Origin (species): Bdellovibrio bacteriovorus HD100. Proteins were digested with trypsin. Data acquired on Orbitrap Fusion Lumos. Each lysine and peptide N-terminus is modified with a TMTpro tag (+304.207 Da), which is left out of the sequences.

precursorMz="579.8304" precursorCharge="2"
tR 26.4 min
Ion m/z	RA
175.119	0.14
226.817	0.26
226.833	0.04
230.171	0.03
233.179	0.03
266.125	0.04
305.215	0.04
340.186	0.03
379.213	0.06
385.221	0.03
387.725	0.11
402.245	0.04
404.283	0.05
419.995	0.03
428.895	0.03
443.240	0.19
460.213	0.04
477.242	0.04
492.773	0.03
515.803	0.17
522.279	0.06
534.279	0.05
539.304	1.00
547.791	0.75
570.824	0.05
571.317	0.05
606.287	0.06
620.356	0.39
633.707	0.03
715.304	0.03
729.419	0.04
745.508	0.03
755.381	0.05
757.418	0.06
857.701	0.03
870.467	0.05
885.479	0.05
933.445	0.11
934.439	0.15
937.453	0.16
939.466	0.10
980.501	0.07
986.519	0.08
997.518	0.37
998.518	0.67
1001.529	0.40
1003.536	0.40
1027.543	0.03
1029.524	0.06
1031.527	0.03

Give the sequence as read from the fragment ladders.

The uncharged mass of the precursor at m/z 579.8304 (2+) is 1157.646 Da.

Starting from water plus a proton (19.018), the y series reads from the C-terminus:
y1 175.119: +156.101 = R
y3 402.245: +227.126 = possibly A + R, or L/I + N, or Q + V (order not shown)
y4 539.304: +137.059 = H
y6 755.381: +216.077 = possibly C + L/I, or D + T, or E + S (order not shown)
How far from the last y ion to MH+? 403.27 = V with the terminal +304.21

The b series is read from the N-terminus and starts from a proton (1.007):
b1 404.283: +403.276 = V with the terminal +304.21
b3 620.356: +216.073 = possibly D + T, or E + S (order not shown)
b4 757.418: +137.062 = H
b5 885.479: +128.061 = Q
Remainder from the last b ion to MH+ minus water: 255.16 = possibly R + V (order not shown)

Joining the ladders at b 885.479 and y 175.119: 99.06 = V

Putting the steps together: V[216.073]HQVR. This is not a full sequence.

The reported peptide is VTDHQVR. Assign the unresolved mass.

216.073 = TD (calculated 216.075)
Its calculated mass is 1157.648 Da, and the precursor gives 1157.646.

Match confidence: fairly high, 90%
Fragment annotation:
539.304  y4
620.356  b3
443.240  b5++
175.119  y1
379.213  b4++
522.279  y4-NH3
757.418  b4
404.283  b1
885.479  b5
571.317  p-NH3++
755.381  y6
570.824  p-H2O++
305.215  intact tag
729.419  a4
402.245  y3
385.221  y3-NH3
492.773  b6++